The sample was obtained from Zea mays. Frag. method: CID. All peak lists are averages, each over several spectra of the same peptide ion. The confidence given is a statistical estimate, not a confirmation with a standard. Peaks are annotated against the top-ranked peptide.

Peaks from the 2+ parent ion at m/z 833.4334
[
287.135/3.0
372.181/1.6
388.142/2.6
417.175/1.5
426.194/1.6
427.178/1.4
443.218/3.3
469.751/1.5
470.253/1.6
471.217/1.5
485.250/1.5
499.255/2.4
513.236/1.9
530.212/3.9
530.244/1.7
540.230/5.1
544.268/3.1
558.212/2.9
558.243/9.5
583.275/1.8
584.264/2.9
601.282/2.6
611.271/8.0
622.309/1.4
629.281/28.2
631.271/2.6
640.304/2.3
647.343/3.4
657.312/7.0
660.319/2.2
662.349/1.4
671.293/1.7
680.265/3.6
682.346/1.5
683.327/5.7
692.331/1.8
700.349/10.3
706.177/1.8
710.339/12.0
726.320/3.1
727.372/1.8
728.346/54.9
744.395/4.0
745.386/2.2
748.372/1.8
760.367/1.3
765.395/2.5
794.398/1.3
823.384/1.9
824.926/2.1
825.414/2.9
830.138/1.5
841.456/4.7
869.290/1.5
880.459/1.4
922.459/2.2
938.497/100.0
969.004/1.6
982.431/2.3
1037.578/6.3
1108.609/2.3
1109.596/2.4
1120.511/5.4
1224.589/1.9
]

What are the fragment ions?
647.343 = y5 | 744.395 = y6 +P | 841.456 = y7 +P | 938.497 = y8 +P | 469.751 = y8++ | 1037.578 = y9 +V | 1108.609 = y10 +A | 748.372 = y15++ | 372.181 = b5 | 443.218 = b6 +A | 558.243 = b7 +D | 629.281 = b8 +A | 728.346 = b9 +V | 825.414 = b10 +P | 922.459 = b11 +P | 727.372 = y6-NH3 | 540.230 = b7-H2O | 611.271 = b8-H2O | 710.339 = b9-H2O | 530.244 = a7 | 601.282 = a8 | 700.349 = a9 | 470.253 = y8++ iso1 | 745.386 = y6 iso1 | 1109.596 = y10 iso1

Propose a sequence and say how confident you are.
VASGGADAVPPPPFLDR
Probability correct: 99%

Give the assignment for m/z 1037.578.
The m/z 1037.578 peak is y9, meaning the last 9 residues (VPPPPFLDR), charge 1+.

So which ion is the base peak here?
The signal at m/z 938.497 corresponds to y8, namely the last 8 residues (PPPPFLDR), charge 1+.

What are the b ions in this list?
b5, b6, b7, b8, b9, b10 and b11.